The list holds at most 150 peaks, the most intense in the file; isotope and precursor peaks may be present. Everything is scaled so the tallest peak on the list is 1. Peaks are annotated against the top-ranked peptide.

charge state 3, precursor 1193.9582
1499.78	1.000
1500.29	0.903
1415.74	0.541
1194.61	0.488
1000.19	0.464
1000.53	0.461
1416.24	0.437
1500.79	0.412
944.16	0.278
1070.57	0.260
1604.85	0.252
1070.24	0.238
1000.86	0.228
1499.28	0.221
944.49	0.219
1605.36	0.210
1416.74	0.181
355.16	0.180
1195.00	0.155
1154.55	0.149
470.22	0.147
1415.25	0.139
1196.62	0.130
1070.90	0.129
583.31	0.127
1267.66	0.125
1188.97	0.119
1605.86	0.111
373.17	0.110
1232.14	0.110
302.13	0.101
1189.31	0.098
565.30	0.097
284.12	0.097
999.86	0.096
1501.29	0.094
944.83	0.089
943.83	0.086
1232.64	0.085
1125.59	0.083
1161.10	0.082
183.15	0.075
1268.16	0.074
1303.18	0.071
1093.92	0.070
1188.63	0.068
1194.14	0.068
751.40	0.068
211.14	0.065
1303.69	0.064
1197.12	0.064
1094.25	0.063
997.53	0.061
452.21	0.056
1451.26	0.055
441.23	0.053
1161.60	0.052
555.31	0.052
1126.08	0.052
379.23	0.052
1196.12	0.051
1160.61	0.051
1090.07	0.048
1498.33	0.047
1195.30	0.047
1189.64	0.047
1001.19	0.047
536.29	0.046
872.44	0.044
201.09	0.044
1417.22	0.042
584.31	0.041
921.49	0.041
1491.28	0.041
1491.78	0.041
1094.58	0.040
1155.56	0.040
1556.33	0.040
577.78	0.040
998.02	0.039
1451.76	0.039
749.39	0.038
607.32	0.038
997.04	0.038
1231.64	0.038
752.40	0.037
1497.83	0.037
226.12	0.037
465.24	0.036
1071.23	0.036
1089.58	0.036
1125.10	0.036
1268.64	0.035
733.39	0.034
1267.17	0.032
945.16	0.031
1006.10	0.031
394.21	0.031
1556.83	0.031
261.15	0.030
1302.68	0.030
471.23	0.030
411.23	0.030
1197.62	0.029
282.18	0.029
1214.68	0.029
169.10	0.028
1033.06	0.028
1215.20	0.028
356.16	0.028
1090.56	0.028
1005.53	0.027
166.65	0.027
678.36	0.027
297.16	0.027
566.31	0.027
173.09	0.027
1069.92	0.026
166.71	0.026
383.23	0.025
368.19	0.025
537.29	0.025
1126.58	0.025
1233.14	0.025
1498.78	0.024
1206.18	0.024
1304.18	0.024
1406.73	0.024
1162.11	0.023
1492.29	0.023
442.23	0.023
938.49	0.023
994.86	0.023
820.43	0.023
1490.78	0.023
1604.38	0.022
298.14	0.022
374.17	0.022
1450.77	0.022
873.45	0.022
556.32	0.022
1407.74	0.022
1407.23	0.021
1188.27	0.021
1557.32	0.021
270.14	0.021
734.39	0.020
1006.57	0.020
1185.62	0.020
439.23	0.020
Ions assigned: y2 +NK = 261.15, y8 = 872.44, y21^2+ = 997.04, y23^2+ +NA = 1089.58, y24^2+ +A = 1125.10, y25^2+ +A = 1160.61, y26^2+ +A = 1196.12, y27^2+ +A = 1231.64, y28^2+ +A = 1267.17, y29^2+ +A = 1302.68, y31^2+ +PQ = 1415.25, y32^2+ +A = 1450.77, y33^2+ +P = 1499.28, y35^2+ +PI = 1604.38, b2 +AE = 201.09, b3 +T = 302.13, b4 +A = 373.17, b5 +P = 470.22, b6 +I = 583.31, b8 +PA = 751.40, b26^2+ = 1161.10, b27^2+ +A = 1196.62, y31-NH3^2+ = 1406.73, y33-NH3^2+ = 1490.78, b3-H2O = 284.12, b4-H2O = 355.16, b5-H2O = 452.21, b6-H2O = 565.30, b8-H2O = 733.39, b17-H2O = 1498.78, a2 = 173.09, a5 = 442.23, a6 = 555.31, p-NH3^3+ = 1188.27, internal PGA = 226.12, internal TAP = 270.14, internal API = 282.18, internal APQ = 297.16, internal APE = 298.14, internal APQA = 368.19, internal APIP = 379.23, internal TAPI = 383.23, internal PAPQ = 394.21, internal PQAAA = 439.23, internal PAPQA = 465.24, internal PAPQAA = 536.29, b4-H2O isotope = 356.16, b4 isotope = 374.17, b5 isotope = 471.23, a6 isotope = 556.32, b6 isotope = 584.31, b8-H2O isotope = 734.39, b8 isotope = 752.40, y8 isotope = 873.45, b26^2+ isotope = 1161.60, b26^2+ 2nd isotope = 1162.11, b27^2+ isotope = 1197.12, b27^2+ 2nd isotope = 1197.62, y27^2+ isotope = 1232.14, y27^2+ 2nd isotope = 1232.64, y27^2+ 3rd isotope = 1233.14, y29^2+ isotope = 1303.18, y29^2+ 2nd isotope = 1303.69, y29^2+ 3rd isotope = 1304.18, y31-NH3^2+ isotope = 1407.23, y31-NH3^2+ 2nd isotope = 1407.74, y33-NH3^2+ isotope = 1491.28, y33-NH3^2+ 2nd isotope = 1491.78, y33-NH3^2+ 3rd isotope = 1492.29
Putative peptide: AETAPIPAPQAAAAAANAPVAGVRPGAGTSAPEQASVNK (very strong, 99%)
Calculated monoisotopic mass: 3578.8441 Da | Precursor mass error: +2.4 ppm | Intensity explained: 26% | Bond coverage: 19 of 38 | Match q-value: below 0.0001 | Source protein: Membrane protein insertase YidC (yidC, B2URJ4) | Position in protein: 28-66 | Taxon: Akkermansia muciniphila | Precursor neutral mass: 3578.853 Da | Residues whose order the peaks leave open: A1-E2, P9-Q10, N17-A18, P19-G26, G28-A31, P32-V37, N38-K39

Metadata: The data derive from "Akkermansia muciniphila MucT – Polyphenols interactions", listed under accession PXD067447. Source species: Akkermansia muciniphila ATCC BAA-835. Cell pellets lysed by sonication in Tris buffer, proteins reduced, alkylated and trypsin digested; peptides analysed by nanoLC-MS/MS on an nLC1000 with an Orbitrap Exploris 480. Conditions of this sample: strain: MucT (ATCC BAA-835); material: cells; medium: basal medium; treatment: vehicle control; time: 21 h. Cleavage enzyme: trypsin. Instrument: Orbitrap Exploris 480 (fragmentation by HCD).